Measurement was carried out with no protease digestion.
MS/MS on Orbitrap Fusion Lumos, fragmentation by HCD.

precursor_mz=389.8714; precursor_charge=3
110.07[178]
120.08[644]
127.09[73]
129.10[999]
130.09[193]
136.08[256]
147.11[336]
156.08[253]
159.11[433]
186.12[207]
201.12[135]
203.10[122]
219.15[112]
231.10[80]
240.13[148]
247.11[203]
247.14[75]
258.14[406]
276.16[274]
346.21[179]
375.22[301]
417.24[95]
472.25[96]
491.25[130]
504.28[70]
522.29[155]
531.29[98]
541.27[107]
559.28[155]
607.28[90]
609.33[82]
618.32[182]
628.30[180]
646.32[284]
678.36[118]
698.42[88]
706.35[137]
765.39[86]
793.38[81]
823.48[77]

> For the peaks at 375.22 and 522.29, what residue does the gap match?
A gap of 147.07 fits phenylalanine (F), residue mass 147.07.

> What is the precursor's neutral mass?
With 1.00728 as the proton mass, (m/z − 1.00728) × 3 = 1166.592 Da.

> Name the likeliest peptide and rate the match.
SVRESSFVEK (secure, 99%)

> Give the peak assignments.
- 120.08: Imm-F
- 129.10: y1-H2O
- 130.09: y1-NH3
- 147.11: y1
- 159.11: a2
- 219.15: internal FV-CO
- 247.14: internal FV
- 258.14: y2-H2O
- 276.16: y2
- 375.22: y3
- 472.25: b4
- 491.25: y8(2+)
- 504.28: y4-H2O
- 522.29: y4
- 531.29: a5
- 541.27: b5-H2O
- 559.28: b5
- 609.33: y5
- 618.32: a6
- 628.30: b6-H2O
- 646.32: b6
- 765.39: a7
- 793.38: b7

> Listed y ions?
y1, y2, y3, y4, y5 and y8.

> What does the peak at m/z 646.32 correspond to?
Identity of m/z 646.32: b6 - the first 6 residues (SVRESS), charge 1+.

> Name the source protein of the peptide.
NADPH--cytochrome P450 reductase (POR, P16435), residues 63 to 72.

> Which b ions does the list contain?
b4, b5, b6 and b7.